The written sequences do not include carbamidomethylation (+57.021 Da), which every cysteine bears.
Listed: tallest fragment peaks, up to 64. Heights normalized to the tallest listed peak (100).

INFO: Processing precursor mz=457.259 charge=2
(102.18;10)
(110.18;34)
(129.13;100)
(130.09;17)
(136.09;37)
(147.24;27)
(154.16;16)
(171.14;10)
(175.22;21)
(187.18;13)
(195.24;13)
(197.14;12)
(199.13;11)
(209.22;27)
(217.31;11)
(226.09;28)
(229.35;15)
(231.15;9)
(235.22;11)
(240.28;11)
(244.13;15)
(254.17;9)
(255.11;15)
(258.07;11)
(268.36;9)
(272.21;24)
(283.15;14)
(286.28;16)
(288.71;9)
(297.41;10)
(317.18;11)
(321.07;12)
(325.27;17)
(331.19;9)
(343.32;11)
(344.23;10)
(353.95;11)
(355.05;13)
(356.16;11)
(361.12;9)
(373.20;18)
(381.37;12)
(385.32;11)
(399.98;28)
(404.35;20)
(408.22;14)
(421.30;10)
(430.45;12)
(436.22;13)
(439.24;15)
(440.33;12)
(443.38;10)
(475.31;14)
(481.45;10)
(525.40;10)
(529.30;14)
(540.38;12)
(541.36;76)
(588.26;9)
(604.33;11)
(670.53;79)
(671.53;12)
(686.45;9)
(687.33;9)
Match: DKEGVLPR (prob. 0.99)
Theoretical neutral mass: 912.5029 Da | Share of listed intensity explained: 27% | Protein: histidine kinase (DR_0744, Q9RWC5) | Location: 100-107 | Taxon: Deinococcus radiodurans | Neutral mass: 912.503 Da | Order not shown by the fragments: D1-K2, G4-V5
Assignments:
y6+	670.53
y5+	541.36
b2-H2O+	226.09
y2+	272.21
y1+	175.22
b3+	373.20
b2+	244.13
b5+	529.30
y6+ isotope	671.53
y3+	385.32
y2-H2O+	254.17

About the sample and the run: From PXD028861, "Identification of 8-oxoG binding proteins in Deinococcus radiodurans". Organism of origin: Deinococcus radiodurans R1 = ATCC 13939 = DSM 20539. Recorded for this sample: strain: R1 (ATCC 13939); material: whole-cell lysate; genotype: wild type; treatment: 8-oxoG-modified RNA bait; medium: TGY; time: harvested at OD600 0.8; extract: RNA affinity pull-down eluate. The proteins had been digested by trypsin. Fragmented by HCD. Low-resolution MS/MS; allow 0.5 m/z on fragment masses.